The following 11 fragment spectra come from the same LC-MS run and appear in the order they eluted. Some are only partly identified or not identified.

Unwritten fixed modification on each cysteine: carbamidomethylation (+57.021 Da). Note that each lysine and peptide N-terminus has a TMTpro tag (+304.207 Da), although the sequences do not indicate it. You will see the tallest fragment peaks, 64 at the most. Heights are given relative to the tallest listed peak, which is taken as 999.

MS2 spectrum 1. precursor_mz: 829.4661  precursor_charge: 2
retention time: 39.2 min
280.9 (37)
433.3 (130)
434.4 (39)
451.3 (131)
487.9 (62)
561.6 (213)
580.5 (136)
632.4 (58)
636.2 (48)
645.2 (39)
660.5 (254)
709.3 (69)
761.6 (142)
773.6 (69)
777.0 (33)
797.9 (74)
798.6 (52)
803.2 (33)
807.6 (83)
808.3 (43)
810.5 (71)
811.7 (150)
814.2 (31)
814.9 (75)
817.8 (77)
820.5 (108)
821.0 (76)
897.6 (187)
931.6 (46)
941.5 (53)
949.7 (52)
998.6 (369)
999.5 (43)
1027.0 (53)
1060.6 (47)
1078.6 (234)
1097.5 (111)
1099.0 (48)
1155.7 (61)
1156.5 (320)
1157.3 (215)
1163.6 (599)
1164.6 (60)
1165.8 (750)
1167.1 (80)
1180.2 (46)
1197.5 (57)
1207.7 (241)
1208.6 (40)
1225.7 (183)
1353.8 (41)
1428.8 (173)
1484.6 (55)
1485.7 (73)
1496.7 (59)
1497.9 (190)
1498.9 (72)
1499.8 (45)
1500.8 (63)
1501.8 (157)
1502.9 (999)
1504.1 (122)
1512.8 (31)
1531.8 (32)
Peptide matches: {"QQVTSTEEK": "very high, 99%"}
Mass error: -0.2 ppm
Labelled peaks: b1 433.3, y1 451.3, b2 561.6, y2 580.5, b3 660.5, y3 709.3, b4 761.6, y4 810.5, p-H2O^2 820.5, y5 897.6, b6-H2O 931.6, b6 949.7, y6 998.6, y6 13C 999.5, b7-H2O 1060.6, b7 1078.6, y7 1097.5, b8 1207.7, y8 1225.7

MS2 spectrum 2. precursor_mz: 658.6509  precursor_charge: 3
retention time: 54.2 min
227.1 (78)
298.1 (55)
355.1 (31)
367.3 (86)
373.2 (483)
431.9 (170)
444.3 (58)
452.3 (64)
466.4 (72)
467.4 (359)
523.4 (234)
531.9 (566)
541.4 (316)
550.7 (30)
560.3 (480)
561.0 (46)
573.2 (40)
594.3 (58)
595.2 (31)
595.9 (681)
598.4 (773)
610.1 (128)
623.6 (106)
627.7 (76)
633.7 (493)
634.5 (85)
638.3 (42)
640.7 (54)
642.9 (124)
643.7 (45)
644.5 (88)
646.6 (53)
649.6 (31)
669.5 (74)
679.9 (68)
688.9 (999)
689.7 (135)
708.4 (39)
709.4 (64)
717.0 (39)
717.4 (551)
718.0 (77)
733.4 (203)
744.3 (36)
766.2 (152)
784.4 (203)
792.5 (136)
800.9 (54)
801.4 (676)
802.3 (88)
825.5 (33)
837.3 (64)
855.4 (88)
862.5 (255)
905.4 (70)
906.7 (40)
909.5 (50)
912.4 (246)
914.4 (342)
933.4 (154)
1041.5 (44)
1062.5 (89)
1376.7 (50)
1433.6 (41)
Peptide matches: {"SNQVEAEGADAGPAPEAG": "very high, 99%"}
Mass error: +0.5 ppm
Labelled peaks: y4-H2O 355.1, b4^2 367.3, y4 373.2, b5^2 431.9, y5 444.3, b6^2 467.4, y6-H2O 523.4, b7^2 531.9, y6 541.4, b8^2 560.3, b9^2 595.9, y7 598.4, b10-H2O^2 644.5, b11-H2O^2 679.9, b11^2 688.9, b12-H2O^2 708.4, b12^2 717.4, b4 733.4, b13^2 766.2, y9 784.4, b14-H2O^2 792.5, b14^2 801.4, y10 855.4, b5 862.5, y11 912.4, b16^2 914.4, b6 933.4, y12 1041.5, b7 1062.5, b11 1376.7, b12 1433.6

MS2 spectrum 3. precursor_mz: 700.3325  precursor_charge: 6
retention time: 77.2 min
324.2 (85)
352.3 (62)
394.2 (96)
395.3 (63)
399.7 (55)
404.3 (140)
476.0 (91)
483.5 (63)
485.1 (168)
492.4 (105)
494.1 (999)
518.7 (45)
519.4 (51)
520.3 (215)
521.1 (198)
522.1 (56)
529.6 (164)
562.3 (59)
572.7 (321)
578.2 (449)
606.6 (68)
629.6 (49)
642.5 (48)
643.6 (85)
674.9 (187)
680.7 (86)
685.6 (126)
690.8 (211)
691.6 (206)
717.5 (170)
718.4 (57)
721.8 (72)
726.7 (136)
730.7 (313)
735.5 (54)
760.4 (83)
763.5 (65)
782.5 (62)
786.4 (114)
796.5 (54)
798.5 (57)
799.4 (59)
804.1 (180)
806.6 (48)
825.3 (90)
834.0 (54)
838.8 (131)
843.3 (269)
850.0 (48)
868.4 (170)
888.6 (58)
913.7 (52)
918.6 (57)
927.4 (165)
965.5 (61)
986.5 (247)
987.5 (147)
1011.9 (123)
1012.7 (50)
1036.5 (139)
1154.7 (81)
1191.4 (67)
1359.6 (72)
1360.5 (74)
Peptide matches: {"VPAPESTASDEAPGAPAPPEPPESCAPEPAPEGPSQSER": "high, 90%"}
Mass error: +1.4 ppm
Labelled peaks: y6^2 352.3, b1 404.3, b2-H2O 483.5, y9^2 or b7^2 494.1, y4 519.4, y10^2 or b8^2 529.6, b3 or b9^2 572.7, y11^2 578.2, y12^2 642.5, y13^2 690.8, y14^2 726.7, b12^2 730.7, y7 760.4, b5 798.5, y15^2 806.6, y16^2 850.0, y9 or b7 986.5, y19^2 1011.9, y11 1154.7

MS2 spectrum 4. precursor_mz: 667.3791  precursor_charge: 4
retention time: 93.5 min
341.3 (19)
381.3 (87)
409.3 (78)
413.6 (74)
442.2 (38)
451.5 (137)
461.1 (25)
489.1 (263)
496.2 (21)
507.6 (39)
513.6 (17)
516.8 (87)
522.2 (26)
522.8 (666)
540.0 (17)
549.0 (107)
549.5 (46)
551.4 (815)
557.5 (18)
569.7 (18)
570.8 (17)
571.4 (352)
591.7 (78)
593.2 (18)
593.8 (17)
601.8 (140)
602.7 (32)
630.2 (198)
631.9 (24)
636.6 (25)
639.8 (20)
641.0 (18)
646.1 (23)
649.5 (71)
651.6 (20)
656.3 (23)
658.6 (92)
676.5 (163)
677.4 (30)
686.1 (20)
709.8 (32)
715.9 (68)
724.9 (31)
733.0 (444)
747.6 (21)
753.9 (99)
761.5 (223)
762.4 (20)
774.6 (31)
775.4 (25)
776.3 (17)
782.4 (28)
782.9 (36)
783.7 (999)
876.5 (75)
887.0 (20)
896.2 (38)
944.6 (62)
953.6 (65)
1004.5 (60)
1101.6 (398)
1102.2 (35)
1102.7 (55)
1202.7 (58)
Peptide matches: {"RPGTLSPQPLLTPQDPAALSFR": "very high, 99%"}
Mass error: -0.1 ppm
Labelled peaks: y7^2 381.3, y3 409.3, y4 522.2, y10^2 551.4, b8^2 571.4, y11^2 601.8, y12^2 658.6, b10^2 676.5, b11^2 733.0, y7 761.5, y7 13C 762.4, b12^2 783.7, y8 876.5, b14^2 896.2, b15^2 953.6, y9 1004.5, y10 1101.6, y11 1202.7

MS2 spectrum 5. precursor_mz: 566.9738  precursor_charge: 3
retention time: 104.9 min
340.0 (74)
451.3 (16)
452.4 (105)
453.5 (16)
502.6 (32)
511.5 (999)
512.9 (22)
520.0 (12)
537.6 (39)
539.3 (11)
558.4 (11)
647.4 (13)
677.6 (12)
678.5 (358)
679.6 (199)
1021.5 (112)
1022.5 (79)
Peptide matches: {"FLIPDYNDEIR": "low, 60%"}
Labelled peaks: b3^2 340.0, b1 452.4, b1 13C 453.5, y8^2 511.5, a2 537.6, b3 678.5, b3 13C 679.6, y8 1021.5, y8 13C 1022.5

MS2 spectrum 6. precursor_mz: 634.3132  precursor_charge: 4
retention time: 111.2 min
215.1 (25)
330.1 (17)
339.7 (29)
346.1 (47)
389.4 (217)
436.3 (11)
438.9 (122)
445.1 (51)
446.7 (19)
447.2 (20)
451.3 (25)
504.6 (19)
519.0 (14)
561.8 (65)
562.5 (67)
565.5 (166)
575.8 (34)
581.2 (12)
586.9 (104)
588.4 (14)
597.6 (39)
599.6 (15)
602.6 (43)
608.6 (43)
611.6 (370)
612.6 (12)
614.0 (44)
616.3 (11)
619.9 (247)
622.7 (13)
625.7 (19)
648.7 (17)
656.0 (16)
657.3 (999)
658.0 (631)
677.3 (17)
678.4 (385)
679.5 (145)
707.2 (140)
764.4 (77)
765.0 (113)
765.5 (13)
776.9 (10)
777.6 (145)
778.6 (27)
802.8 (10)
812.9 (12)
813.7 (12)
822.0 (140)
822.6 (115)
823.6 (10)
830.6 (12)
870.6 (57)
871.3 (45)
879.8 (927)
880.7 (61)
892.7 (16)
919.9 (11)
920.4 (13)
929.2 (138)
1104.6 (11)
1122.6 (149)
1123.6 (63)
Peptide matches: {"MEIVDDDVPSLWAHGFQDR": "very high, 99%"}
Mass error: +0.2 ppm
Labelled peaks: b4^2 389.4, y11^3 438.9, y15^3 586.9, b8^2 611.6, y16^3 619.9, y11^2 657.3, b3 678.4, b3 13C 679.5, y12^2 707.2, y13^2 764.4, b4 777.6, b4 13C 778.6, y14^2 822.0, y15-H2O^2 870.6, y15^2 879.8, y16^2 929.2, b7 1122.6, b7 13C 1123.6

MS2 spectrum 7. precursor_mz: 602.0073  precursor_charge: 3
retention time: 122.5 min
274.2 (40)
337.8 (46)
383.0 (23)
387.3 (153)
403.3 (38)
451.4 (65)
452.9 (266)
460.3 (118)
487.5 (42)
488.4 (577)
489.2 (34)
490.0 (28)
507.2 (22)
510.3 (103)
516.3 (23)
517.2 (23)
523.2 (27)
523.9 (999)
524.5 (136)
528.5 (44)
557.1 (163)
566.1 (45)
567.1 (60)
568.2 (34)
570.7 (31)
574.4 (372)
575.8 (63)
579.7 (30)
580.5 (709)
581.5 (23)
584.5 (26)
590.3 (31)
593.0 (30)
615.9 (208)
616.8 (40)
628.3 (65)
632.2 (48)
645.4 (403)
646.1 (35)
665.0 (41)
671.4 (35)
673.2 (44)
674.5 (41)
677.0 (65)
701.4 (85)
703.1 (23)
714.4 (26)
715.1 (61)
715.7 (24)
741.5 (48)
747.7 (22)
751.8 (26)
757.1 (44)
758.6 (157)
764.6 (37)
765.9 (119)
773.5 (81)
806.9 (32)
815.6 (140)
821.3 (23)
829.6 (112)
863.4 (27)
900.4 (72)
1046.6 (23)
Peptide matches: {"GLQAVMAALANGEVR": "very high, 99%"}
Mass error: +0.2 ppm
Labelled peaks: y2 274.2, b5^2 387.3, y3 403.3, b6^2 452.9, y4 460.3, b7^2 488.4, b8^2 523.9, y11-H2O^2 557.1, y11^2 566.1, y5 574.4, b9^2 580.5, b10^2 615.9, y6 645.4, b4 674.5, b12^2 701.4, y7 758.6, b13^2 765.9, b5 773.5, b14^2 815.6, y8 829.6, b8 1046.6

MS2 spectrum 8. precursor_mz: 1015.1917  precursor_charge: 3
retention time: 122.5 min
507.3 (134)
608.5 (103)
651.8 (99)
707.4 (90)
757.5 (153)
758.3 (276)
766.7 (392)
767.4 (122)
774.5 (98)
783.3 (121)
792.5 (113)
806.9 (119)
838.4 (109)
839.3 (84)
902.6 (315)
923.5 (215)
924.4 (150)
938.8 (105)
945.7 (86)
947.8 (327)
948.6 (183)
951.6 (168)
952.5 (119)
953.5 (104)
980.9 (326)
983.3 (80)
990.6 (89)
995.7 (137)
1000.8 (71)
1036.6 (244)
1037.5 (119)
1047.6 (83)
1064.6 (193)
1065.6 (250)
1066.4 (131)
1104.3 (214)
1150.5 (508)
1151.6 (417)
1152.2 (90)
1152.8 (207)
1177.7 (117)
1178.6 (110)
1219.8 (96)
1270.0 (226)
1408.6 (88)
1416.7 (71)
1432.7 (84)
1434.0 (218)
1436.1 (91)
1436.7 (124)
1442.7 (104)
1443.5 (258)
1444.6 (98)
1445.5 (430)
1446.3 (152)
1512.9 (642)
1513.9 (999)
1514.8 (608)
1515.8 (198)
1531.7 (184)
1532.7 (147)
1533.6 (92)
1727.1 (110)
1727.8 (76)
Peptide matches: {"SDTPSMLNPANVPTHLLLMCCVLR": "very high, 99%"}
Mass error: +2.8 ppm
Labelled peaks: b2 507.3, b3 608.5, y5 707.4, b12^2 766.7, b5-H2O 774.5, b5 792.5, y6 838.4, b6 923.5, b6 13C 924.4, y16^2 947.8, y7 951.6, y7 13C 952.5, b16^2 990.6, y17-H2O^2 995.7, b7 1036.6, b7 13C 1037.5, y8 1064.6, b8 1150.5, b8 13C 1151.6, y9 1177.7, b11 1432.7, y12 1512.9, b12 1531.7, b12 13C 1532.7

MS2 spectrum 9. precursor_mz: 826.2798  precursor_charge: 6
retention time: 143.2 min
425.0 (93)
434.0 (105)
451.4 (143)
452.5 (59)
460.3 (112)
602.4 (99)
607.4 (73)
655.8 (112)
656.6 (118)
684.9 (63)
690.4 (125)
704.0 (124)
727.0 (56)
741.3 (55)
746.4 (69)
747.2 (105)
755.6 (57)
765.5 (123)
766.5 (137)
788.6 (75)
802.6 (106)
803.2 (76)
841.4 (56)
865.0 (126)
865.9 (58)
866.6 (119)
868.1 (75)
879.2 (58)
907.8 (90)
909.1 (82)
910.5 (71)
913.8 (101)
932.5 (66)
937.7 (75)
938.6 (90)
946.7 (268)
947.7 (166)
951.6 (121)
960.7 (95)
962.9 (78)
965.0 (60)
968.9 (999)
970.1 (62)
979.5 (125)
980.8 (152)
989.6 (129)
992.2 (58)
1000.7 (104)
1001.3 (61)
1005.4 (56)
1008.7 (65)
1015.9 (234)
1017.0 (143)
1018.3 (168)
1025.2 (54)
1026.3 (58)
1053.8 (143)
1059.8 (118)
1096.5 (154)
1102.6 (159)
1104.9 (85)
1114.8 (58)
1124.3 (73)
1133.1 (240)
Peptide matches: {"LALYTACGGVNPQQCLPITLDVGTENEELLKDPLYIGLR": "high, 90%"}
Mass error: +0.5 ppm
Labelled peaks: b3 602.4, b4 765.5, y11^2 803.2, b5 866.6, b6 937.7, y8 946.7, y8 13C 947.7

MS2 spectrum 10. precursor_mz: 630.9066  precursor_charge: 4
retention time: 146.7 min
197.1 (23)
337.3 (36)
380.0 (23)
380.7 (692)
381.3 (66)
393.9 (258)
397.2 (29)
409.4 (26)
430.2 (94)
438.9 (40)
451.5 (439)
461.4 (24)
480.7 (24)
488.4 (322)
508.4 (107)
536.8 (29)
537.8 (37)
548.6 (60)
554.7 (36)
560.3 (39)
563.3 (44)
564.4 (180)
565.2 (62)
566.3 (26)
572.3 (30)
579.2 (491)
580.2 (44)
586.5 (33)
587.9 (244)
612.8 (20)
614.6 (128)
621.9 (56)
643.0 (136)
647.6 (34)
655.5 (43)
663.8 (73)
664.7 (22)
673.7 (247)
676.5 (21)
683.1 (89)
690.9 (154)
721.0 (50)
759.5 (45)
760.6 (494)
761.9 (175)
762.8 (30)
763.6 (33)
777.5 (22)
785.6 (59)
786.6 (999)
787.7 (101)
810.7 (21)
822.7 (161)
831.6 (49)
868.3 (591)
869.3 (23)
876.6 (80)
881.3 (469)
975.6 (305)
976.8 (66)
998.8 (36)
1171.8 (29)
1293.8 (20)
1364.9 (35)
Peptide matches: {"LAAIIPDPVVAPSIVPVLK": "very high, 99%"}
Mass error: +0.8 ppm
Labelled peaks: b5^2 393.9, y1 451.5, a2 461.4, b3 560.3, y2 564.4, y8^2 579.2, y9^2 614.6, b10^2 647.6, b4 673.7, b11^2 683.1, y4 760.6, y12^2 761.9, b5 786.6, b5 13C 787.7, b14-H2O^2 822.7, b14^2 831.6, y14^2 868.3, b15^2 881.3, b7 998.8, b10 1293.8, b11 1364.9

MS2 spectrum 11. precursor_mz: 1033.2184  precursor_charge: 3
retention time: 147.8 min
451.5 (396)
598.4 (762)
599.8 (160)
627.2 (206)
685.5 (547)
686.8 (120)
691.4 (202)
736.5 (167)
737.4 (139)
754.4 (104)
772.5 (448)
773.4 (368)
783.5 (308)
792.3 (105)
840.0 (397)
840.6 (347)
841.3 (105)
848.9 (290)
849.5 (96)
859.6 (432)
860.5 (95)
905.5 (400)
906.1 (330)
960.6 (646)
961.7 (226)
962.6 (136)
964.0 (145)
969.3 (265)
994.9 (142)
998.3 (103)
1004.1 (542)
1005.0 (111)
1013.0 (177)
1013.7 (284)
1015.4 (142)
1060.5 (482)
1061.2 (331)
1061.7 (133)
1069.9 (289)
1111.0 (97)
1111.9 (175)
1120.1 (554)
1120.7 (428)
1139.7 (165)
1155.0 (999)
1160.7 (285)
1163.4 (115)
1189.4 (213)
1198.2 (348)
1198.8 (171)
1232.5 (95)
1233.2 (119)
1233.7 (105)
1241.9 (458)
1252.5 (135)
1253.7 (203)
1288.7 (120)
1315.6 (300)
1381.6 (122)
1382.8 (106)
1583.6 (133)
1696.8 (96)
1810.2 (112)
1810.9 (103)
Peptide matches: {"IYSENLDLEDSLLQSLTSSSFK": "very high, 99%"}
Mass error: -1.0 ppm
Labelled peaks: y1 451.5, y2 598.4, y3 685.5, b9^2 691.4, y4-H2O 754.4, y4 772.5, b11-H2O^2 783.5, b12-H2O^2 840.0, y5 859.6, y5 13C 860.5, b13^2 905.5, y6 960.6, y6 13C 961.7, b15-H2O^2 1004.1, b16-H2O^2 1060.5, b16^2 1069.9, b17^2 1120.1, b7 1139.7, b18-H2O^2 1155.0, y8 1160.7, b19-H2O^2 1198.2, b20-H2O^2 1241.9, y9 1288.7, b12 1696.8, b13 1810.2

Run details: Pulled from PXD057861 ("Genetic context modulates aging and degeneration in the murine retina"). The sample was taken from Mus musculus. Sample conditions: material: retina; mixed conditions: nine mouse strains at 4, 12 and 18 months, both sexes, plus pooled carrier channel. Protease used: trypsin. Instrument and fragmentation method: Orbitrap Eclipse, CID. The fragment scans are low resolution (about ±0.5 m/z).